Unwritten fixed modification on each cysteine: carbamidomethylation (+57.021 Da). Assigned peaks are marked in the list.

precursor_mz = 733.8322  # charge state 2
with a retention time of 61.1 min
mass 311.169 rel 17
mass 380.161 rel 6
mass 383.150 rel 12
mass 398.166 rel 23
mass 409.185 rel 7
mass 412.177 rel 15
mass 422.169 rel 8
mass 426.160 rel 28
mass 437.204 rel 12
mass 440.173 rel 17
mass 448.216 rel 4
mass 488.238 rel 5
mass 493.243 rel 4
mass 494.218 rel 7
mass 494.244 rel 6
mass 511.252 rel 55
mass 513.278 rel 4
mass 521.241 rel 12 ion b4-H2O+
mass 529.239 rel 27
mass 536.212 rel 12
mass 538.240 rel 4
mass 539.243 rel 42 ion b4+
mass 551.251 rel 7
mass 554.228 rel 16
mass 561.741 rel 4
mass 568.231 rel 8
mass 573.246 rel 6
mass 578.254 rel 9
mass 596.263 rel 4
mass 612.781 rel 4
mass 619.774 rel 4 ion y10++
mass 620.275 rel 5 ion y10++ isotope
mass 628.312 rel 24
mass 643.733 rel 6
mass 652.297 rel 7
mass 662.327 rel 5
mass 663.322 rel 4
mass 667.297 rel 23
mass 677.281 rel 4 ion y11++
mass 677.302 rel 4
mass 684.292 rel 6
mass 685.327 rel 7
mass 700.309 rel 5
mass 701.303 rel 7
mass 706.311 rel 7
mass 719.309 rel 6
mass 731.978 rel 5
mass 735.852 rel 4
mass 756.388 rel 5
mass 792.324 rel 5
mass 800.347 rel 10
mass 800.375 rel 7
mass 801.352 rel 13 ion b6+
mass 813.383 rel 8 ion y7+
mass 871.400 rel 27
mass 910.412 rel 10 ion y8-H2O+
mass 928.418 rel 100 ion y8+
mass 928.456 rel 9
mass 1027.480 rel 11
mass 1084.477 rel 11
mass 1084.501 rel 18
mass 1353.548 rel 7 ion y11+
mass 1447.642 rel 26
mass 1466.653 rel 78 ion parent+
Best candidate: LDFYDFSTAEMK
P(correct): 0.90
Elemental formula: C67H95N13O22S; Explained intensity: 33%; Backbone bonds with an ion: 5 of 11; Protein match: Alkyl hydroperoxide reductase/ Thiol specific antioxidant/ Mal allergen (Fjoh_3793, A5FDB7); Residues: 103-114; Stretches of unproven order: F3-Y4, S7-K12

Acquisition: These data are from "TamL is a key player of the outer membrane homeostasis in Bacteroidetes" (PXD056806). The analysed material came from Flavobacterium johnsoniae. Conditions of this sample: medium: CYE medium. Proteins were proteolysed with trypsin. Measured on timsTOF Pro.